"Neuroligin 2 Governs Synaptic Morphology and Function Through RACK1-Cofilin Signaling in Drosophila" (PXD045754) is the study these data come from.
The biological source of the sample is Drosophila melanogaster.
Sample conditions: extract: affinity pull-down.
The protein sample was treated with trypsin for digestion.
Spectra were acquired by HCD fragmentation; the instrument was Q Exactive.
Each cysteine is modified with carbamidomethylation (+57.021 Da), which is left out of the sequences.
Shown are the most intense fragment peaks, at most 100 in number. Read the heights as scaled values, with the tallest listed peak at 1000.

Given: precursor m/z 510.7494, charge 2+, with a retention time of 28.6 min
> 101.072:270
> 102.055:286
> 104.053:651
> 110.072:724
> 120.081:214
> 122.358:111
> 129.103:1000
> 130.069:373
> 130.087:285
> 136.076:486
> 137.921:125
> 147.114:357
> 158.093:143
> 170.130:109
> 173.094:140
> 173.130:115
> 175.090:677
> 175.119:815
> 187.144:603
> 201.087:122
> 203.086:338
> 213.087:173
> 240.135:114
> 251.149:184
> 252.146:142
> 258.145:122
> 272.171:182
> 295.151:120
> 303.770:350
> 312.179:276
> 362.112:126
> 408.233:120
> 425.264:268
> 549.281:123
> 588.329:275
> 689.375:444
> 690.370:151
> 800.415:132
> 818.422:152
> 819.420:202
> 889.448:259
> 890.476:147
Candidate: MAETYLHR, 0.99
Elemental formula: C44H69N13O13S
Precursor mass error: -1.6 ppm
Cleavages seen: 7 of 7
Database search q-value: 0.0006
Observed mass: 1019.484 Da
Assignments:
175.119	y_1
312.179	y_2
425.264	y_3
588.329	y_4
689.375	y_5
818.422	y_6
889.448	y_7
203.086	b_2
158.093	y_1-17
295.151	y_2-17
408.233	y_3-17
800.415	y_6-18
175.090	a_2
173.094	int AE-28
201.087	int AE
251.149	int LH
102.055	imm E
104.053	imm M
110.072	imm H
136.076	imm Y